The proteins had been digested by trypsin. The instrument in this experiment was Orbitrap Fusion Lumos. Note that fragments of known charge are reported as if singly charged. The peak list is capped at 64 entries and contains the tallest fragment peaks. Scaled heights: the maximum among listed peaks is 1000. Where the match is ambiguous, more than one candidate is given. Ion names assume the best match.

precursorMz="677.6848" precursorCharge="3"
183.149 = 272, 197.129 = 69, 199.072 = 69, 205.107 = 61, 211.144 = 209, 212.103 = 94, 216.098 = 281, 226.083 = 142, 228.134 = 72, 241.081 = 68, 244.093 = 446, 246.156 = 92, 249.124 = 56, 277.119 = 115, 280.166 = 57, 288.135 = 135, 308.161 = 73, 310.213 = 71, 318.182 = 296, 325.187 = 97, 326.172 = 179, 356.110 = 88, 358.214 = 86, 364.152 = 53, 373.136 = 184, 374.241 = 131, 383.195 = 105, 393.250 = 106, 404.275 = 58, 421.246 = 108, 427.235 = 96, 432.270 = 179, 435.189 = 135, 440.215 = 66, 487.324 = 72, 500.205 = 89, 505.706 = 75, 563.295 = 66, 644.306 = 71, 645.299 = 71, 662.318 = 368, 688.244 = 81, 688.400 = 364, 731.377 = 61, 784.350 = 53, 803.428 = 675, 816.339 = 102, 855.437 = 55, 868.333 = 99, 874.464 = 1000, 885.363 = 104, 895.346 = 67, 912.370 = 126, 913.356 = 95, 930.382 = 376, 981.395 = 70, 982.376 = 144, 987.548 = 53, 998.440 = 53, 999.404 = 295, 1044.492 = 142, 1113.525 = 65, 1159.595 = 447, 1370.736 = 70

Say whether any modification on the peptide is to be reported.
Nope.

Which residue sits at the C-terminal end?
Lysine [K].

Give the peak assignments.
374.24: y3 +NIK
487.32: y4 +L
688.40: y6 +SN
803.43: y7 +D
874.46: y8 +A
987.55: y9 +L
1159.60: y11 +DG
435.19: b4
662.32: b6 +LN
1044.49: b10
288.14: b3-H2O
644.31: b6-H2O
325.19: int. LNP
326.17: int. PLD
364.15: int. SFE
383.20: int. PLDG
440.22: int. NPLD

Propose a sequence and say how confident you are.
ASFELNPLDGLADSNLNIK, almost certain